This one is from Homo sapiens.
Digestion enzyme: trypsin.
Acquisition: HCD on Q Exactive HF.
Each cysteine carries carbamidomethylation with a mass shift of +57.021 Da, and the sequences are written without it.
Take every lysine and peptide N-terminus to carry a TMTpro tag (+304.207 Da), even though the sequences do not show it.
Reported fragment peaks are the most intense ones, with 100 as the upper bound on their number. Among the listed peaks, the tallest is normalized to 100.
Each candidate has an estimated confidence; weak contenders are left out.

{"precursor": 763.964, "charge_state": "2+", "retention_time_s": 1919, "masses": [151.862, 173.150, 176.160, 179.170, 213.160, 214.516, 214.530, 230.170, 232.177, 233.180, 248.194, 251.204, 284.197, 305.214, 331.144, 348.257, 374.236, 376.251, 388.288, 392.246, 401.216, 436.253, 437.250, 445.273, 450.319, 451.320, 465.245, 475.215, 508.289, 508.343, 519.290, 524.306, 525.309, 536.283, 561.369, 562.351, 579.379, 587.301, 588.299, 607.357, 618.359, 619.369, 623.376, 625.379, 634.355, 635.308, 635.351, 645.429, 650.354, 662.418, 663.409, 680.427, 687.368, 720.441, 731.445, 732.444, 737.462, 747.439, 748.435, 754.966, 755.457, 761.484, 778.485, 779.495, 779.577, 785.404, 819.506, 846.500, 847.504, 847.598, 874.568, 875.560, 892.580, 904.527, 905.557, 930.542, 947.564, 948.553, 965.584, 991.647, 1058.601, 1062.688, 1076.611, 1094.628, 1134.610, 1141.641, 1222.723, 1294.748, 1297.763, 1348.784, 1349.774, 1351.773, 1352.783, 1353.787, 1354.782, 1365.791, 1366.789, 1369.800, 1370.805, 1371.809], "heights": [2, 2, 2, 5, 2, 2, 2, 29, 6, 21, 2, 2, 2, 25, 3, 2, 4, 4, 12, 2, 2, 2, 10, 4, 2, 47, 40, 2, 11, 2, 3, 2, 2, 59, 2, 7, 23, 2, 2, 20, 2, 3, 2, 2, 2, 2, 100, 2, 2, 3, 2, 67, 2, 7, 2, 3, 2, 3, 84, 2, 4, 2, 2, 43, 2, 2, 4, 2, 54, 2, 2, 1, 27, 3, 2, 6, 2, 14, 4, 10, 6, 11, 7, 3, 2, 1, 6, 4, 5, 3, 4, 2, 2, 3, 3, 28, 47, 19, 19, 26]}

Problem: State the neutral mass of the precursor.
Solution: 1525.913 Da; that is (m/z − 1.00728) times 2.

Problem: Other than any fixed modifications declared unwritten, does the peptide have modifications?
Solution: Modifications to report: none.

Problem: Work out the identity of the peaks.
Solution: 213.160 int VI; 284.197 int AVI; 305.214 tag ion; 437.250 a1+; 451.320 y1+; 465.245 b1+; 508.289 a2+; 536.283 b2+; 561.369 y2-H2O+; 562.351 y2-NH3+; 579.379 y2+; 607.357 a3+; 635.351 b3+; 662.418 y3-H2O+; 680.427 y3+; 720.441 a4+; 748.435 b4+; 754.966 precursor-H2O++; 755.457 precursor-NH3++; 761.484 y4-H2O+; 779.495 y4+; 819.506 a5+; 847.504 b5+; 874.568 y5-H2O+; 875.560 y5-NH3+; 892.580 y5+; 930.542 b6-H2O+; 948.553 b6+; 991.647 y6+; 1058.601 b7-H2O+; 1062.688 y7+; 1076.611 b7+

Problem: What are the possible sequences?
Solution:
1) CAVIVTQK 99%

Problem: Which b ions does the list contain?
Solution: b1, b2, b3, b4, b5, b6 and b7.

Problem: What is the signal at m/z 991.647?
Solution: m/z 991.647 represents y6+, namely the last 6 residues (VIVTQK), charge 1+.

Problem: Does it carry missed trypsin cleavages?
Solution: No site was missed.